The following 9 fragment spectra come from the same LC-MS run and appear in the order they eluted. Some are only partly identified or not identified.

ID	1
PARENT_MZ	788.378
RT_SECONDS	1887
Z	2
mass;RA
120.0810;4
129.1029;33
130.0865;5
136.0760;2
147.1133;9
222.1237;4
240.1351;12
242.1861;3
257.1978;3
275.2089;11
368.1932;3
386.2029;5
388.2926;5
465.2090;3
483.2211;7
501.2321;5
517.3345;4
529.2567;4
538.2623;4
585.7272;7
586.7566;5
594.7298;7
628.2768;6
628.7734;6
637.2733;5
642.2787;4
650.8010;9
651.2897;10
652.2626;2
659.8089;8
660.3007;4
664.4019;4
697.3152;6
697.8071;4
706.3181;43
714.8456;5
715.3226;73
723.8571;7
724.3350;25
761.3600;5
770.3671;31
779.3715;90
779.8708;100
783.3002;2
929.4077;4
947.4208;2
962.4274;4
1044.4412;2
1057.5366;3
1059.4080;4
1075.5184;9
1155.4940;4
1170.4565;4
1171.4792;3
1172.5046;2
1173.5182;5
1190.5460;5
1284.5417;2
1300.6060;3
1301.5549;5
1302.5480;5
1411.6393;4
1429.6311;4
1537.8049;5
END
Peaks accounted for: 779.8708 p-NH3++, 779.3715 p-H2O++, 715.3226 b11++, 706.3181 b11-H2O++, 129.1029 y1-H2O, 240.1351 b2-H2O, 275.2089 y2, 651.2897 y10-NH3++, 1075.5184 y8, 650.8010 y10-H2O++, 147.1133 y1, 659.8089 y10++, 723.8571 y11++, 585.7272 b9-H2O++, 594.7298 b9++, 483.2211 b4-H2O, 386.2029 b3, 1302.5480 b10 iso1, 1301.5549 b10, 1173.5182 y9-NH3, 388.2926 y3, 714.8456 y11-H2O++, 130.0865 y1-NH3, 501.2321 b4, 1190.5460 y9, 664.4019 y5, 962.4274 y7, 529.2567 y8-H2O++, 642.2787 b10-H2O++, 538.2623 y8++, 1429.6311 b11, 1059.4080 b8, 120.0810 immonium F, 1170.4565 b9-H2O, 1411.6393 b11-H2O, 517.3345 y4, 368.1932 b3-H2O, 242.1861 int(IK), 1300.6060 y10-H2O, 257.1978 y2-H2O
Hits:
1. EKQDLMEFEIKK, carrying a calcium ion in place of two protons (+37.947 Da) at an undetermined site | 90%

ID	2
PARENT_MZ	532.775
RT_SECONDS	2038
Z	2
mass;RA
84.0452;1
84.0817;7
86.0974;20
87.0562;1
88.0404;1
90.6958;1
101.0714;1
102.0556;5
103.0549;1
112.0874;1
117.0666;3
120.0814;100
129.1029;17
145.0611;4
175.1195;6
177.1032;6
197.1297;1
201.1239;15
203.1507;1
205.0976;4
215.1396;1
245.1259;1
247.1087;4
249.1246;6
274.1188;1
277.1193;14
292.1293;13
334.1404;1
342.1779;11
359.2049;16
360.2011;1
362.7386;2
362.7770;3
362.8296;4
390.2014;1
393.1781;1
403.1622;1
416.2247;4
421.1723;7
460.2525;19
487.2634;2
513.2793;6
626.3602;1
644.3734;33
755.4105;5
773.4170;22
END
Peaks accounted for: 120.0814 immonium F, 644.3734 y6, 773.4170 y7, 86.0974 immonium L/I, 460.2525 y4, 359.2049 y3, 277.1193 int(FE), 292.1293 b3, 342.1779 y3-NH3, 421.1723 b4, 249.1246 int(FE-CO), 175.1195 y1, 513.2793 y5-H2O, 177.1032 int(GF-CO), 102.0556 immonium E, 755.4105 y7-H2O, 145.0611 b2, 205.0976 int(GF), 117.0666 a2, 390.2014 int(FEL), 403.1622 b4-H2O, 626.3602 y6-H2O, 393.1781 a4, 84.0452 immonium E-H2O, 245.1259 y2-NH3, 334.1404 int(GFE), 274.1188 b3-H2O, 112.0874 immonium R-NH3
Hits:
1. SGFELATPSR | 99%

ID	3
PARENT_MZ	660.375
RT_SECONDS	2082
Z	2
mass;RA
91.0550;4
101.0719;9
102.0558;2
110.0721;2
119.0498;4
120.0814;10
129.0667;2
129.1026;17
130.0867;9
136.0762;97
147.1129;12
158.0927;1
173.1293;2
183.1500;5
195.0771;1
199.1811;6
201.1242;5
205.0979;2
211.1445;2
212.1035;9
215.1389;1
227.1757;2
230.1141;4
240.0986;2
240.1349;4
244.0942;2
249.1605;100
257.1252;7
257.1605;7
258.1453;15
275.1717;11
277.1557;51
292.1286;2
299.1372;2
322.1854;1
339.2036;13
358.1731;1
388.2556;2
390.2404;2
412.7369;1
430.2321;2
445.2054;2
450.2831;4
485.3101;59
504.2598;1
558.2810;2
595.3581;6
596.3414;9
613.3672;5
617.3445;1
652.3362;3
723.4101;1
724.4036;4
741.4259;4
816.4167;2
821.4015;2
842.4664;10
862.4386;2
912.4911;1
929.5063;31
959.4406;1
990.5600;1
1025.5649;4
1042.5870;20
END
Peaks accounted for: 249.1605 a2, 136.0762 immonium Y, 485.3101 y4, 277.1557 b2, 929.5063 y8, 1042.5870 y9, 129.1026 y1-H2O, 258.1453 y2-NH3, 339.2036 int(QPI), 147.1129 y1, 275.1717 y2, 842.4664 y7, 596.3414 y5-NH3, 212.1035 int(TQ-H2O), 101.0719 immonium Q, 130.0867 y1-NH3, 257.1605 y2-H2O, 257.1252 int(QQ), 199.1811 int(LL-CO), 201.1242 int(LS), 183.1500 int(PI-CO), 613.3672 y5, 741.4259 y6, 724.4036 y6-NH3, 1025.5649 y9-NH3, 230.1141 int(TQ), 445.2054 int(STQQ), 227.1757 int(LL), 211.1445 int(PI), 388.2556 y3, 430.2321 int(LSTQ), 173.1293 int(LS-CO), 390.2404 b3, 358.1731 int(TQQ), 412.7369 y7-H2O++
Hits:
1. YLLSTQQPIQK via the M+1 peak | 99%

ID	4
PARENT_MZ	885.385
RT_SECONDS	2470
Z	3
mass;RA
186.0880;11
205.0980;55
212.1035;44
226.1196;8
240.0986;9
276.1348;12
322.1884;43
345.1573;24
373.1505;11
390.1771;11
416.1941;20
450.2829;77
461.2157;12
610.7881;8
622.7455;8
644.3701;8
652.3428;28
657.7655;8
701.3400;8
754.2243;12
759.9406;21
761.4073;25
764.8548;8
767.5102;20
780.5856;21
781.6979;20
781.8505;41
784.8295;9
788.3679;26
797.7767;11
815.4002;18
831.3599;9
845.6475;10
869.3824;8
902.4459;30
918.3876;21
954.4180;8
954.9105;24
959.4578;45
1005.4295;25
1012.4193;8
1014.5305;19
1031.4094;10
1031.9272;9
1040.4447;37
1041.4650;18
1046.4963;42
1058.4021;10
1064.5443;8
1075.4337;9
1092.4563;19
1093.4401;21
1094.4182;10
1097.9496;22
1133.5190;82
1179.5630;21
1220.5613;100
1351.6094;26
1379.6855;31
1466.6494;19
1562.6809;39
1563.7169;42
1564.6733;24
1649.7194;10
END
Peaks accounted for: 1220.5613 y11, 1133.5190 y10, 450.2829 y3, 205.0980 b2, 959.4578 y8, 212.1035 int(PN), 1046.4963 y9, 781.8505 y14++, 1562.6809 y14, 1040.4447 y20++, 902.4459 y7, 652.3428 y5, 1351.6094 y12, 918.3876 b10, 815.4002 y6, 276.1348 b3, 461.2157 b5, 373.1505 b4-NH3, 186.0880 int(AN), 390.1771 b4, 1649.7194 y15, 1031.9272 y20-NH3++, 954.4180 y18++, 610.7881 y11++
Hits:
1. FGANANGN[Deamidated]GNSSPNMSSSGSYSDFRK | 70%
2. FGANANGNGN[Deamidated]SSPNMSSSGSYSDFRK | 25%
The peaks do not settle the modification site.

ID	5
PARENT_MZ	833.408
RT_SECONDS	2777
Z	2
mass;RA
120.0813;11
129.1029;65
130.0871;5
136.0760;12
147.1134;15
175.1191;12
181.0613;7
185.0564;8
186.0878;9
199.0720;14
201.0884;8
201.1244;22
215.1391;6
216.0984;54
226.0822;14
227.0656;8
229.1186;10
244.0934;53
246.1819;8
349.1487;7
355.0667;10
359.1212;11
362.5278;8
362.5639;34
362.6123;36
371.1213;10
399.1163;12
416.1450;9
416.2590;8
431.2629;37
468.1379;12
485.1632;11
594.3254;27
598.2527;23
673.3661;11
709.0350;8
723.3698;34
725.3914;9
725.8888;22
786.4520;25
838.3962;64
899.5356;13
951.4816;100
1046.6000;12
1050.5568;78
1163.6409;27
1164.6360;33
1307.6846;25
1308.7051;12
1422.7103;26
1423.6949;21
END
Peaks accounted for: 951.4816 y8, 1050.5568 y9, 129.1029 y1-H2O, 838.3962 y7, 216.0984 a2, 244.0934 b2, 431.2629 y4, 723.3698 y6, 1164.6360 y10 iso1, 594.3254 y5, 1163.6409 y10, 1422.7103 y13, 1307.6846 y12, 598.2527 b6-H2O, 201.1244 int(SL), 147.1134 y1, 226.0822 b2-H2O, 136.0760 immonium Y, 399.1163 b4-NH3, 485.1632 b5-H2O, 359.1212 b3, 229.1186 int(LD), 186.0878 int(GQ), 416.1450 b4, 246.1819 y2, 227.0656 b2-NH3, 130.0871 y1-NH3
Hits:
1. NEN[Deamidated]GSLVLDEYGQVK | 99%

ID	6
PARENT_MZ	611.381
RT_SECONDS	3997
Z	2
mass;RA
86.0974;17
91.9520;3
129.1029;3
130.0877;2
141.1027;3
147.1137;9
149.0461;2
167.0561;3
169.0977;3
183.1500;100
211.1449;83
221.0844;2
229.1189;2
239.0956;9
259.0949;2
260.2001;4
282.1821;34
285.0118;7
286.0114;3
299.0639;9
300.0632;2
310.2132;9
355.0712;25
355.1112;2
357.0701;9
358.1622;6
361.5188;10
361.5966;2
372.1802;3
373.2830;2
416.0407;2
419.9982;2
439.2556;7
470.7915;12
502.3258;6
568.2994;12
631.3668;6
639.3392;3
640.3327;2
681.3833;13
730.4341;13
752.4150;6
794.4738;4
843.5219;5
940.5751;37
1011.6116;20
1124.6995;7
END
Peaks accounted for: 183.1500 a2, 211.1449 b2, 940.5751 y8, 282.1821 b3, 1011.6116 y9, 86.0974 immonium L/I, 730.4341 y6, 681.3833 int(PIVEEL), 568.2994 int(PIVEE), 470.7915 y8++, 147.1137 y1, 310.2132 int(PIV), 439.2556 int(PIVE), 1124.6995 y10, 502.3258 y4, 358.1622 int(VEE), 631.3668 y5, 843.5219 y7, 260.2001 y2, 169.0977 int(AP), 129.1029 y1-H2O, 141.1027 int(AP-CO), 372.1802 int(EEL), 259.0949 int(EE), 229.1189 int(VE), 373.2830 y3, 130.0877 y1-NH3
Hits:
1. PLAPIVEELLK | 99%

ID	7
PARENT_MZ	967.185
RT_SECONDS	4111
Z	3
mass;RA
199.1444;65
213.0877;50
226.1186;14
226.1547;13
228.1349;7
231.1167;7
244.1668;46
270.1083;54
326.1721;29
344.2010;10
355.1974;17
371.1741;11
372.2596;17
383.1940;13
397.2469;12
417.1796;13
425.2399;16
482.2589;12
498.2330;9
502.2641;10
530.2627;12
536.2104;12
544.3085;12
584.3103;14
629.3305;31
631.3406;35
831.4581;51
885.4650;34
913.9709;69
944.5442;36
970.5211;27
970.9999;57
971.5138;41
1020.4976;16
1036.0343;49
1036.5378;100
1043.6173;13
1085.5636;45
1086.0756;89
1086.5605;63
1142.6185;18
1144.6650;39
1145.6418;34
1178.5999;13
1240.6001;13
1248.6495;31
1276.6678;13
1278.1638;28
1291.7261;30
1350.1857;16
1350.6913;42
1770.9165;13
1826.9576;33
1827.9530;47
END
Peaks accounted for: 1036.5378 y19++ iso1, 913.9709 y17++, 199.1444 b2, 270.1083 int(GPD), 831.4581 y8, 1036.0343 y19++, 1827.9530 y17 iso1, 244.1668 y2, 1085.5636 y20++, 1350.6913 y25++ iso1, 1144.6650 y11, 944.5442 y9, 631.3406 y6, 885.4650 y16++, 1826.9576 y17, 1291.7261 y12, 326.1721 int(PDL), 970.5211 y18++, 372.2596 y3, 1350.1857 y25++, 425.2399 int(PDLV), 1043.6173 y10, 417.1796 int(FGPD), 226.1547 y2-H2O, 383.1940 int(GPDL), 1276.6678 y24++, 544.3085 y5, 344.2010 int(LVM)
Hits:
1. VVFGPDLVMLGPDEHFTVLSLSGDKPK via the M+2 peak | 99%

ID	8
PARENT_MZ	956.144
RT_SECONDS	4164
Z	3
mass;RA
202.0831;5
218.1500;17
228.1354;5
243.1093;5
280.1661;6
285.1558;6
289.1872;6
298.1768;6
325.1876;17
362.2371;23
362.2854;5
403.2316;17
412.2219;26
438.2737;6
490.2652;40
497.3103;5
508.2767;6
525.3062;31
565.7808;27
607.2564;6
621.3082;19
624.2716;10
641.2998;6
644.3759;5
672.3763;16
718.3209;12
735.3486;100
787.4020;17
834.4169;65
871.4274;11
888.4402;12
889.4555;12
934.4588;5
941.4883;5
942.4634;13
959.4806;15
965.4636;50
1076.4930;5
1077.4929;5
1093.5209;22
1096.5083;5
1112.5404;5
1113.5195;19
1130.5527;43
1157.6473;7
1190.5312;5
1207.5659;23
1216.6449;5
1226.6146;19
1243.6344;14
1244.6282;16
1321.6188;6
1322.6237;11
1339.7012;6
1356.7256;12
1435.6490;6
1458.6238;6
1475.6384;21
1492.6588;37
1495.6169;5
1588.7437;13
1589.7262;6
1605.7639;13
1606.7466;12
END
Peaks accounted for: 735.3486 y7, 834.4169 y8, 1130.5527 b11, 490.2652 y5, 525.3062 b5, 412.2219 b4, 1113.5195 b11-NH3, 1226.6146 b12-NH3, 621.3082 y6, 787.4020 b7, 403.2316 y4, 218.1500 y2, 325.1876 int(PLN), 1244.6282 b12 iso1, 672.3763 b6, 959.4806 b9, 1243.6344 b12, 942.4634 b9-NH3, 888.4402 b8, 718.3209 y7-NH3, 1356.7256 b13, 871.4274 b8-NH3, 508.2767 b5-NH3, 289.1872 y3, 438.2737 int(PLNL), 285.1558 int(NGI), 1339.7012 b13-NH3, 280.1661 b3-H2O, 298.1768 b3, 941.4883 b9-H2O, 497.3103 a5, 1112.5404 b11-H2O, 228.1354 int(LN), 644.3759 a6, 202.0831 int(SN), 243.1093 int(NQ)
Hits:
1. SPLNLFDTANGIIGNNNQM[Oxidation]VNMSNAAK via the M+2 peak | 80%

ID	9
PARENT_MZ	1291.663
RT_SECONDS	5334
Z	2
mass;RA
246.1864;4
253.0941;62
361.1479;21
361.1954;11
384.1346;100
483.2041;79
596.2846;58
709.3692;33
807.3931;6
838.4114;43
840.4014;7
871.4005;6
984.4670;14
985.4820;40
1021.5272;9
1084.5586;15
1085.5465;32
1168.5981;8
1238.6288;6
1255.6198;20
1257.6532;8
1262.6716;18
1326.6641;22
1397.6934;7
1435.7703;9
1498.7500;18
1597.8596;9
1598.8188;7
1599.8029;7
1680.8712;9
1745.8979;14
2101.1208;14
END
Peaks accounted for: 384.1346 b3, 483.2041 b4, 253.0941 b2, 596.2846 b5, 838.4114 b7, 985.4820 b8, 709.3692 b6, 1326.6641 y12, 1255.6198 y11, 1498.7500 y14, 1262.6716 y12-CH4SO, 1084.5586 b9, 984.4670 y8, 1021.5272 y9-CH4SO, 1397.6934 y13, 1598.8188 b15, 807.3931 y7-CH4SO, 1238.6288 b11-H2O, 871.4005 y7
Hits:
1. DHMVLLEFVTAAGITLGM[Oxidation]DELYK | 75%

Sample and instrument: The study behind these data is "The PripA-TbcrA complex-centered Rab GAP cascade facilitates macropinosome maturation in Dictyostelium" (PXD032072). Sample: Dictyostelium discoideum. The study identifies the PripA-TbcrA complex acting as a Rab GAP cascade during macropinosome maturation in Dictyostelium. Proteins bound to PripA-GFP were pulled down with anti-GFP beads, separated by SDS-PAGE, and each lane was cut into three slices for LC-MS/MS. Protease: trypsin. These are HCD spectra acquired on Q Exactive.